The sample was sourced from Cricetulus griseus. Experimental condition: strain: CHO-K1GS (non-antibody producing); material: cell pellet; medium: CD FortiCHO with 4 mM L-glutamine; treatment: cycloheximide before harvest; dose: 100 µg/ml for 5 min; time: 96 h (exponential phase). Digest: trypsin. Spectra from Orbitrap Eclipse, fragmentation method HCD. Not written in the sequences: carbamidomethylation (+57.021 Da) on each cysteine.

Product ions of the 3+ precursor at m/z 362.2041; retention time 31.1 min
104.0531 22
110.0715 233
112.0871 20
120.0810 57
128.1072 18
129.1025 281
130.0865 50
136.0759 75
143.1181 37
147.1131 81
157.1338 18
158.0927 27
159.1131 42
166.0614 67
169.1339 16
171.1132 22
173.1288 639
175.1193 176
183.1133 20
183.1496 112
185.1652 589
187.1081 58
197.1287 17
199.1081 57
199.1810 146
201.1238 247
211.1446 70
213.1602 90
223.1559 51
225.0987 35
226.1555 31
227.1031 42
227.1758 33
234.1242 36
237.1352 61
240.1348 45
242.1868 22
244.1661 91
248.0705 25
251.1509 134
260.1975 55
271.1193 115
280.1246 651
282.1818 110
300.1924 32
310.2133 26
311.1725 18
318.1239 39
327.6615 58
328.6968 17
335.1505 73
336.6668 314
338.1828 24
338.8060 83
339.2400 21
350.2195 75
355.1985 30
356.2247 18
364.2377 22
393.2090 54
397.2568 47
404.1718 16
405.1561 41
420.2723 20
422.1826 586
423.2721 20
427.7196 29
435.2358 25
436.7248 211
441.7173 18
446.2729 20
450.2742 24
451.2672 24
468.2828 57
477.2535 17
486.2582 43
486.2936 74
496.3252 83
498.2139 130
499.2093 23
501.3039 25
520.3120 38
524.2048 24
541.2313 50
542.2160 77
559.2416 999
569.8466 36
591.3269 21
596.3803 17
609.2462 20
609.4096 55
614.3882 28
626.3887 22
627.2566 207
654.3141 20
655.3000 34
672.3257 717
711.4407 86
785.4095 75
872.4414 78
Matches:
  LVSIIHSCR (99%)
Precursor error: +4.2 ppm
Share of listed intensity explained: 73%
Bonds covered: 8 of 8
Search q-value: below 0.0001
Species: Cricetulus griseus
Observed mass: 1083.590 Da
Peak identities:
mz,ion
110.0715,H immonium
112.0871,R-NH3 immonium
158.0927,y1-NH3
159.1131,internal VS-CO
173.1288,internal SI-CO
175.1193,y1
183.1133,internal SI-H2O
185.1652,a2
187.1081,internal VS
199.1810,internal II-CO
201.1238,internal SI
213.1602,b2
223.1559,internal IH-CO
225.0987,internal HS
227.1758,internal II
248.0705,internal SC
251.1509,internal IH
271.1193,y4-H2O(2+)
280.1246,y4(2+)
282.1818,b3-H2O
300.1924,b3
318.1239,y2-NH3
327.6615,y5-H2O(2+)
335.1505,y2
336.6668,y5(2+)
338.1828,internal IHS
364.2377,internal IIH
393.2090,y6(2+)
404.1718,y3-H2O
405.1561,y3-NH3
422.1826,y3
427.7196,y7-H2O(2+)
436.7248,y7(2+)
451.2672,internal SIIH
477.2535,y8-H2O(2+)
486.2582,y8(2+)
498.2139,internal IHSC
541.2313,y4-H2O
542.2160,y4-NH3
559.2416,y4
654.3141,y5-H2O
655.3000,y5-NH3
672.3257,y5
785.4095,y6
872.4414,y7
Probable second peptide in the scan: VPLVAEKPLKEPK, 4+, precursor 362.73. Ions: y1 147.1131, b2 197.1287, y2 244.1661, b3 310.2133, y4 501.3039, y5 614.3882, y6 711.4407